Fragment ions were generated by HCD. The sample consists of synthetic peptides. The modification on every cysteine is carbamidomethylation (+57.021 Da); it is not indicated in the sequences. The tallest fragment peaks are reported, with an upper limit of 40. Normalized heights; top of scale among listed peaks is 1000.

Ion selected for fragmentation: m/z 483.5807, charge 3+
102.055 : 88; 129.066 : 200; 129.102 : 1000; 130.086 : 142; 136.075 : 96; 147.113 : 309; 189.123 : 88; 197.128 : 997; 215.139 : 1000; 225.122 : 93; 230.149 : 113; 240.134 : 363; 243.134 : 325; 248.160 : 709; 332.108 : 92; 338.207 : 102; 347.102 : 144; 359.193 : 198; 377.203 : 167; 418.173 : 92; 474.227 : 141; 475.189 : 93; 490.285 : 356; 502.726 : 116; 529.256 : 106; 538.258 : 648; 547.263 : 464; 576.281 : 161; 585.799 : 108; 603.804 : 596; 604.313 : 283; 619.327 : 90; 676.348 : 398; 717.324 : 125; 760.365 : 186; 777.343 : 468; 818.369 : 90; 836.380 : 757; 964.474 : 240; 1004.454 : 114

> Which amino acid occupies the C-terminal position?
The residue is lysine (K).

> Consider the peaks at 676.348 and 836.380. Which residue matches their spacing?
The spacing comes out at 160.032. That corresponds to cysteine (C) with carbamidomethylation, residue mass 160.031.

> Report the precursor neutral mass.
1447.720 Da = 3 × (m/z − 1.00728).

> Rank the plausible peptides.
EILEKCGELETK
Confidence: 0.99
Close rivals: none

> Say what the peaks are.
102.055  a1
129.102  y1-H2O
130.086  y1-NH3
147.113  y1
215.139  a2
225.122  b2-H2O
230.149  y2-H2O
243.134  b2
248.160  y2
338.207  b3-H2O
347.102  internal CGE
359.193  y3-H2O
377.203  y3
418.173  internal EKC
474.227  y8-NH3^2
490.285  y4
538.258  y9-H2O^2
547.263  y9^2
603.804  y10^2
619.327  y5
676.348  y6
818.369  y7-H2O
836.380  y7
964.474  y8

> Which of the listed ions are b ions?
b2.

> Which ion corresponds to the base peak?
That's a2 at m/z 215.139, in other words the first 2 residues (EI), charge 1+, minus CO.